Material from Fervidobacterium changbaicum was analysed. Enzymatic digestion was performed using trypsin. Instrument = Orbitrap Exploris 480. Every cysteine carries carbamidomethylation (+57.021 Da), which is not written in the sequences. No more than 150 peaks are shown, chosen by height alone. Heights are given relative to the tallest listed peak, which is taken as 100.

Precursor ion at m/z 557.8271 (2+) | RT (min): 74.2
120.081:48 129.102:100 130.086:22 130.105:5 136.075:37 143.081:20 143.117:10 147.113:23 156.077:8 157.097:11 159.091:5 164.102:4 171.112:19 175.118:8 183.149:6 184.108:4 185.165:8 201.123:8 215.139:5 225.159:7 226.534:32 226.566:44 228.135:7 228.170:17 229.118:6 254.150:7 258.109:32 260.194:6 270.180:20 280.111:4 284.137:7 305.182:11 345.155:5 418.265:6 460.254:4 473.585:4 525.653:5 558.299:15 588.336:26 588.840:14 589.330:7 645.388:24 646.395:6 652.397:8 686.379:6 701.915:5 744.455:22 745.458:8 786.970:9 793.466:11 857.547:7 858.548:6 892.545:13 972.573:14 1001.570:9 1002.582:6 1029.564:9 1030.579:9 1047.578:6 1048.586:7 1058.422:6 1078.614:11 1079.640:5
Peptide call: AADLVNLLGTK
ID confidence: 0.99
Chemical formula: C49H87N13O16 | Calculated monoisotopic mass: 1113.6394 Da | Explained intensity: 36% | Backbone bonds with an ion: 7 of 10 | Protein match: histidine kinase (CBS1_05110, A0ABX5QST4) | Species: Fervidobacterium changbaicum | Observed mass: 1113.640 Da | Cleavage: one end was not made by the enzyme
Assigned peaks:
y(1)-H2O	129.102
y(1)-NH3	130.086
y(1)-H2O 13C	130.105
b(2)	143.081
y(1)	147.113
b(3)	258.109
y(3)	305.182
y(4)	418.265
y(6)	645.388
y(6) 13C	646.395
y(7)	744.455
y(7) 13C	745.458
y(8)	857.547
y(8) 13C	858.548
y(9)	972.573